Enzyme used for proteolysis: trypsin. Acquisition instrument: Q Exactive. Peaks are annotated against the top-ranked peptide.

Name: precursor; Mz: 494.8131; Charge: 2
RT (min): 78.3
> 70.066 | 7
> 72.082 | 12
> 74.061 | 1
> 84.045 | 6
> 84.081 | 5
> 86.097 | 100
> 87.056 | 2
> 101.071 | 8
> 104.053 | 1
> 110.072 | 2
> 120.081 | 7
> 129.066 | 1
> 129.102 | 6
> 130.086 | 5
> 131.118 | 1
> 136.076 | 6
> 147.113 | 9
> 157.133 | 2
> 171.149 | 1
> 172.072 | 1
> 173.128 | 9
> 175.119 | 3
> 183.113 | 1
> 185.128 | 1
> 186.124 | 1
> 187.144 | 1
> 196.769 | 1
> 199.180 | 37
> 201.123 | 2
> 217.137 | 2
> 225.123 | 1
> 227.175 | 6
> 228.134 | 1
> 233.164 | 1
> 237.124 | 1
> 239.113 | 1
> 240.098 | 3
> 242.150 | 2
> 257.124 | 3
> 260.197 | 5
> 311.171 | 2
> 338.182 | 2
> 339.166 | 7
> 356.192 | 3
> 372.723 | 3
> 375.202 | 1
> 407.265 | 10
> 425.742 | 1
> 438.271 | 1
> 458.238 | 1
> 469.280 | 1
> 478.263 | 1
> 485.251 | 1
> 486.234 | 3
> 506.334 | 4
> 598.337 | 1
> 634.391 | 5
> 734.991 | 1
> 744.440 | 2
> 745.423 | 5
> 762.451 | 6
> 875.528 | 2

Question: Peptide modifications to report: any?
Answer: The answer is no.

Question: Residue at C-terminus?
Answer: It is lysine (K).

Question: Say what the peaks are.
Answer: 72.082 -> immonium V, 84.045 -> immonium Q-NH3, 84.081 -> immonium K-NH3, 86.097 -> immonium L/I, 101.071 -> immonium Q, 120.081 -> immonium F, 129.102 -> y1-H2O+, 130.086 -> y1-NH3+, 147.113 -> y1+, 199.180 -> a2+, 227.175 -> b2+, 228.134 -> internal QV, 242.150 -> internal LQ, 257.124 -> internal QQ, 260.197 -> y2+, 356.192 -> internal QQV, 375.202 -> internal QVF, 407.265 -> y3+, 438.271 -> y7++, 469.280 -> internal LQQV, 506.334 -> y4+, 634.391 -> y5+, 745.423 -> y6-NH3+, 762.451 -> y6+, 875.528 -> y7+

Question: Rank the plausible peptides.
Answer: LLQQVFLK
Est. probability: 99%

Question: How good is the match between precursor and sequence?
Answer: Calc. m/z 494.8131, error -0.1 ppm.